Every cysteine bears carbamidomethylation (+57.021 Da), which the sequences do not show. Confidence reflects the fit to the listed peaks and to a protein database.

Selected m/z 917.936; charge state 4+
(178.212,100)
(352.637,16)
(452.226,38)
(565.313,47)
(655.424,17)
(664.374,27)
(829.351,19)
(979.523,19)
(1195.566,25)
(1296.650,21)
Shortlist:
- NETSAPFK(gg)ERPTPSLNNNCTTSEDSLVLYNR | tentative, 60%
Fragment assignments: 565.31 -> y4, 452.23 -> y3, 664.37 -> y5, 1296.65 -> y11, 979.52 -> y8

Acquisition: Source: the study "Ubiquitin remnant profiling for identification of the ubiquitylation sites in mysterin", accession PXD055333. The biological source of the sample is Homo sapiens. The sample: strain: HEK293T; material: cells; genotype: mysterin RING finger and ATPase mutant (H4014N/K2426A/K2775A) overexpression; extract: K-ε-GG ubiquitin remnant peptide enrichment. Protease used: trypsin. Spectra were acquired by HCD fragmentation; the instrument was Orbitrap Fusion Lumos.